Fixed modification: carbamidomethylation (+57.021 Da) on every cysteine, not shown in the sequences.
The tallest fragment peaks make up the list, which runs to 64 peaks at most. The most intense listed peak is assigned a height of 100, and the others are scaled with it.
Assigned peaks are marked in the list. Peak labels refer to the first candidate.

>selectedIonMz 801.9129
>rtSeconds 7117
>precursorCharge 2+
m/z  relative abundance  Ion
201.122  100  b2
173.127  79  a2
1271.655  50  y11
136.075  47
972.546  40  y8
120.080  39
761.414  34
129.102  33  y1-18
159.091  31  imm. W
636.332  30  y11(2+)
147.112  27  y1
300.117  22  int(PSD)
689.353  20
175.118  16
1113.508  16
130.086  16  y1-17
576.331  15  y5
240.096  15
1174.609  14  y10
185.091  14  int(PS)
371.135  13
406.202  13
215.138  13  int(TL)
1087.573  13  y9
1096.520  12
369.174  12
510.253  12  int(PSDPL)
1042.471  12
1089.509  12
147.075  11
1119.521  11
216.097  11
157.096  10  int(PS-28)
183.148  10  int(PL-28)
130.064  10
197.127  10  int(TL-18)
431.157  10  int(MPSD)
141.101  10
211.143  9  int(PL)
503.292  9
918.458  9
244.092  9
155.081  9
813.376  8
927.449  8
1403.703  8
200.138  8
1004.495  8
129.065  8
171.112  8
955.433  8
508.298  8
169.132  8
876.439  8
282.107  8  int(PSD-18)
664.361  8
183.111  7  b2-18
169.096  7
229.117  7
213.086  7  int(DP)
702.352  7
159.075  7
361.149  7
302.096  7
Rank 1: TVMPSDPLWSTLQK - 99%
Modifications: none
Elemental formula: C72H115N17O22S
Bond coverage: 7 of 13
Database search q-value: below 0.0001
Measured neutral mass: 1601.811 Da
Residues the ladder does not order: T1-V2, P7-W9, S10-Q13

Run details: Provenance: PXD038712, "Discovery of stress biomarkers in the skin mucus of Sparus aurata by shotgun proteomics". Sample organism: Sparus aurata. The sample: material: skin mucus; treatment: hypoxia. Digestion: trypsin. Mass spectrometer: Q Exactive.